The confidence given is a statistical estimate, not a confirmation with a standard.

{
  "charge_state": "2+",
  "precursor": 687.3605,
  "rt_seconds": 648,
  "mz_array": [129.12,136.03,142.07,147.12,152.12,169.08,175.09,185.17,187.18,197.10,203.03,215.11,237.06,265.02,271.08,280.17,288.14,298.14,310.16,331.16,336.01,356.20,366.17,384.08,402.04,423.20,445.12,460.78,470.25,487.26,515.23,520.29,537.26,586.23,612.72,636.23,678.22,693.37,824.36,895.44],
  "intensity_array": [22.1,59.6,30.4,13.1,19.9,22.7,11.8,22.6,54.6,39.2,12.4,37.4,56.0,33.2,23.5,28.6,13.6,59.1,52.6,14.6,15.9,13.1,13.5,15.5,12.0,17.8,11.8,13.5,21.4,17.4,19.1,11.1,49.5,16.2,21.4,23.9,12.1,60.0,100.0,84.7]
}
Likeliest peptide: LTTYAMGVNIYK
Confidence: 99%
Elemental formula: C63H100N14O18S
Mass error: +0.3 ppm
Matched intensity: 60%
Bonds covered: 9 of 11
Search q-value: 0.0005
Ion assignments: 147.12 -> y1, 310.16 -> y2, 423.20 -> y3, 537.26 -> y4, 636.23 -> y5, 693.37 -> y6, 824.36 -> y7, 895.44 -> y8, 215.11 -> b2, 129.12 -> y1-H2O, 520.29 -> y4-NH3, 197.10 -> b2-H2O, 298.14 -> b3-H2O, 187.18 -> a2, 288.14 -> a3, 678.22 -> p-H2O^2+, 136.03 -> imm(Y)

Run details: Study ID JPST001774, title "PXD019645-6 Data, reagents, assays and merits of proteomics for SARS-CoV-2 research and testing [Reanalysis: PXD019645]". The data also support Vero E6 genome annotation and spectral libraries for DIA and PRM assays of viral proteins. Proteins were subjected to digestion with trypsin. The peptides were measured on Orbitrap Fusion Lumos. Fragment m/z values are accurate only to about 0.5.